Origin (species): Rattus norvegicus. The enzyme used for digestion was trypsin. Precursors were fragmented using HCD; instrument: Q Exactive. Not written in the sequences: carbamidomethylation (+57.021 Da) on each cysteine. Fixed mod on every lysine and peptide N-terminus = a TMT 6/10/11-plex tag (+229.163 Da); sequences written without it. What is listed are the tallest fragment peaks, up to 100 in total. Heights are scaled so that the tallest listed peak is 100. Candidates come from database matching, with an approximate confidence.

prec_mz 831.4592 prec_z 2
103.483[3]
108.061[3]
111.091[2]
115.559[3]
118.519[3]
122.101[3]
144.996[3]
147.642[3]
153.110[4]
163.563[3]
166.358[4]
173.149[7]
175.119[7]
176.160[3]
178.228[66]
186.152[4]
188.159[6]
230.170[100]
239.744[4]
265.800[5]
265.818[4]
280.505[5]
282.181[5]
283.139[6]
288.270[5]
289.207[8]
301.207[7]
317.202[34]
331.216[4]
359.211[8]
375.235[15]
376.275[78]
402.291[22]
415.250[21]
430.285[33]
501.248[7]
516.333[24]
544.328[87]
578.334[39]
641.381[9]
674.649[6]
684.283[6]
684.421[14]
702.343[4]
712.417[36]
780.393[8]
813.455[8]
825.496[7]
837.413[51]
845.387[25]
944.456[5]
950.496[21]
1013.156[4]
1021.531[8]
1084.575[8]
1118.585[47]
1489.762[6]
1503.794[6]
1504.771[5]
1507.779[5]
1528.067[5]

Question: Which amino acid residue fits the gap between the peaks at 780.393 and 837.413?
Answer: A difference of 57.020 is observed; it matches glycine (G), residue mass 57.021.

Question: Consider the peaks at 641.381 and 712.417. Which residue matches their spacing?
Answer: The gap equals 71.036 and corresponds to alanine (A), which has a residue mass of 71.037.

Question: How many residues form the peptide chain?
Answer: Number of residues: 12.

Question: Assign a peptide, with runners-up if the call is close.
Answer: SLNPAIGSDSDK
Estimated confidence: 99%

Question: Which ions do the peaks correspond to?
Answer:
- 376.275: y1 +K
- 578.334: y3 +SD
- 780.393: y5 +SD
- 837.413: y6 +G
- 950.496: y7 +I
- 1021.531: y8 +A
- 1118.585: y9 +P
- 317.202: b1 +S
- 430.285: b2 +L
- 544.328: b3 +N
- 641.381: b4 +P
- 712.417: b5 +A
- 825.496: b6 +I
- 1084.575: b9 +GSD
- 289.207: a1
- 402.291: a2
- 516.333: a3
- 684.421: a5
- 282.181: int. PAI
- 283.139: int. NPA
- 230.170: tag ion

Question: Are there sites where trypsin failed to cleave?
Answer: No.

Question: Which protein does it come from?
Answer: L-lactate dehydrogenase C chain (Ldhc, P19629), residues 213 to 224.

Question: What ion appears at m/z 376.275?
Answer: m/z 376.275 is assigned as y1, that is, the last residue (K), charge 1+.

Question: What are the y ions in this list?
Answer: y1, y3, y5, y6, y7, y8 and y9.